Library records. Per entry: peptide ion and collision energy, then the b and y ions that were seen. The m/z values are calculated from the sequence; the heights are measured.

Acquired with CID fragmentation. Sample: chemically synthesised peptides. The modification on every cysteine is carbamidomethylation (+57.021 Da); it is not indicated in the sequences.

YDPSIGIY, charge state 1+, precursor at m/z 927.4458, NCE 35
465.27   0.020 (y4) | 576.27   0.130 (b5) | 633.29   0.080 (b6)
649.36   0.310 (y6) | 746.37   1.000 (b7)

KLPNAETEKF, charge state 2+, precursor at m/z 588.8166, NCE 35
242.19   0.188 (b2) | 294.18   0.145 (y2) | 327.16   0.043 (y5(2+))
339.24   0.029 (b3) | 377.71   0.029 (b7(2+)) | 423.22   0.130 (y3)
442.23   0.261 (b8(2+)) | 453.28   0.043 (b4) | 468.23   0.232 (y8(2+))
506.28   0.203 (b9(2+)) | 524.32   0.362 (b5) | 653.31   0.116 (y5)
724.35   0.043 (y6) | 754.41   0.058 (b7) | 838.39   0.043 (y7)
883.45   0.391 (b8) | 935.45   1.000 (y8) | 1011.55   0.101 (b9)
1048.53   0.145 (y9)

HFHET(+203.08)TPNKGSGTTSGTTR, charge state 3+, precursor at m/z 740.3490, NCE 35
285.13   0.320 (b2) | 362.19   0.030 (y7(2+)) | 377.21   0.020 (y3)
422.19   0.030 (b3) | 434.24   0.040 (y4) | 521.27   0.050 (y5)
526.77   0.090 (y11(2+)) | 551.24   0.090 (b4) | 622.32   0.070 (y6)
632.32   0.200 (y13(2+)) | 676.82   0.040 (b10(2+)) | 682.84   0.070 (y14(2+))
720.33   0.040 (b11(2+)) | 723.36   0.200 (y7) | 748.84   0.030 (b12(2+))
780.38   0.090 (y8) | 799.37   0.030 (b13(2+)) | 834.91   0.060 (y15(2+))
867.42   0.240 (y9) | 899.43   0.140 (y16(2+)) | 921.92   0.040 (b16(2+))
924.44   0.300 (y10) | 956.41   0.010 (b6) | 967.96   1.000 (y17(2+))
1041.49   0.120 (y18(2+)) | 1052.53   0.010 (y11) | 1053.46   0.010 (b7)
1166.58   0.020 (y12) | 1167.51   0.010 (b8) | 1263.63   0.040 (y13)